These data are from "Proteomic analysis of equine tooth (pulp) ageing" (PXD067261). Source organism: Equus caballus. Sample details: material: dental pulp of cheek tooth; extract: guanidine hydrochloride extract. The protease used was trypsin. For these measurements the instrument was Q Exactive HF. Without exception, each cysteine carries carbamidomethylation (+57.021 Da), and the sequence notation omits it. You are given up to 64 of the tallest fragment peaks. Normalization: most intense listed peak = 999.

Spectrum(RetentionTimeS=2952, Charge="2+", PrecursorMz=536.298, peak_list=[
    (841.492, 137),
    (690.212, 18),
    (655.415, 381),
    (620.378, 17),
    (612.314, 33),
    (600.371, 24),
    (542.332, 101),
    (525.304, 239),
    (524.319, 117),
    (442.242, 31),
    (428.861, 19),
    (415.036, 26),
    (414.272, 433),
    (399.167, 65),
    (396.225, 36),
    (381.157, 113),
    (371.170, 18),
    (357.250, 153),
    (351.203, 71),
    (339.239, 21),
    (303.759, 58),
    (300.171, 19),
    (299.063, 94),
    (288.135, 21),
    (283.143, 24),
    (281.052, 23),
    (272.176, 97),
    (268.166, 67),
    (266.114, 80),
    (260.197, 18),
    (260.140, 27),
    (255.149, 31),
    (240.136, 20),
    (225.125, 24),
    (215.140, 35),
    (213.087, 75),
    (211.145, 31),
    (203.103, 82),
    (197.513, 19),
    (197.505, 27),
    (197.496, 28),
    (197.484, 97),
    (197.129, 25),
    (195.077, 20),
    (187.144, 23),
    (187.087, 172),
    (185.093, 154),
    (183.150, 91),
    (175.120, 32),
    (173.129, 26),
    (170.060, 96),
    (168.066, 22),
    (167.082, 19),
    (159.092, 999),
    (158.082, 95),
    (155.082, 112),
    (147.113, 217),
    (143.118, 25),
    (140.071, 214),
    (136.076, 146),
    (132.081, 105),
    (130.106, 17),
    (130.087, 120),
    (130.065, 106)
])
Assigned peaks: 130.087 -> y1-NH3, 147.113 -> y1, 155.082 -> internal GP, 159.092 -> Imm-W, 183.150 -> internal PL-CO, 203.103 -> a2, 211.145 -> internal PL, 213.087 -> b2-H2O, 260.140 -> internal TW-CO, 260.197 -> y2, 268.166 -> internal GPL, 272.176 -> internal WL-CO, 283.143 -> internal QGP, 288.135 -> internal TW, 300.171 -> internal WL, 339.239 -> y3-H2O, 357.250 -> y3, 396.225 -> internal LQGP, 399.167 -> b3-H2O, 414.272 -> y4, 525.304 -> y5-NH3, 542.332 -> y5, 655.415 -> y6, 841.492 -> y7
Proposed peptides:
- ETWLQGPLK (99%)
Modifications: none
Molecular formula: C50H78N12O14
Backbone bonds with an ion: 7 of 8
Protein: Glutathione S-transferase (LOC100053249, A0A9L0RPC4)
Protein's organism: Equus caballus
Order not fixed by the main ion series: E1-T2